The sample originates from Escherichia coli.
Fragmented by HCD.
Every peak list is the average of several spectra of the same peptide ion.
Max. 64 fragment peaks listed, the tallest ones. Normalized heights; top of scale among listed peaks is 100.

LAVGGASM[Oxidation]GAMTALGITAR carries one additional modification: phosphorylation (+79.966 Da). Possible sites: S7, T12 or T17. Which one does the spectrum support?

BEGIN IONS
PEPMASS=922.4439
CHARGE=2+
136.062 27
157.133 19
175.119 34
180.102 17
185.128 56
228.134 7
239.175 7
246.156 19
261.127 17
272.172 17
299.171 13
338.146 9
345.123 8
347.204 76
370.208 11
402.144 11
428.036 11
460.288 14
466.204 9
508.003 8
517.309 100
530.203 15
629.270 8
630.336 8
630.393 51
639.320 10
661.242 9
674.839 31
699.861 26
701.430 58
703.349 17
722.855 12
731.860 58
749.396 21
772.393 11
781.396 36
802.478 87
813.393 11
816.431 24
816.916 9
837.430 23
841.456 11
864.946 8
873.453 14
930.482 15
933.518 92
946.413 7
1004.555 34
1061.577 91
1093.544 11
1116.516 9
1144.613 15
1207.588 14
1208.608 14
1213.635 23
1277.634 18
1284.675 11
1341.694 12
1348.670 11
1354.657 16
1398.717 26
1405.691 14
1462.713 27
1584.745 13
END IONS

Ion evidence (y8 at 802.478, y9 at 933.518 and y11 at 1061.577) fits S7, not T12. Putting the modification on S7 matches y5 at 517.309, y9 at 933.518 and y11 at 1061.577; putting it on T17 does not. The modification resides on S7; written in full, LAVGGAS[Phospho]M[Oxidation]GAMTALGITAR.

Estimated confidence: 0.99
Peaks accounted for: [(157.133, "a2"), (175.119, "y1"), (185.128, "b2"), (228.134, "internal AVG"), (246.156, "y2"), (347.204, "y3"), (460.288, "y4"), (517.309, "y5"), (630.393, "y6"), (639.320, "y13-H3PO4^2"), (674.839, "y14-H3PO4^2"), (701.430, "y7"), (703.349, "y15-H3PO4^2"), (731.860, "y16-H3PO4^2"), (781.396, "y17-H3PO4^2"), (802.478, "y8"), (813.393, "b10-H3PO4"), (816.916, "y18-H3PO4^2"), (873.453, "parent-H3PO4^2"), (933.518, "y9"), (1004.555, "y10"), (1061.577, "y11"), (1116.516, "b13-H3PO4"), (1144.613, "y12-CH4SO"), (1208.608, "y12"), (1277.634, "y13-H3PO4"), (1348.670, "y14-H3PO4"), (1405.691, "y15-H3PO4"), (1462.713, "y16-H3PO4")]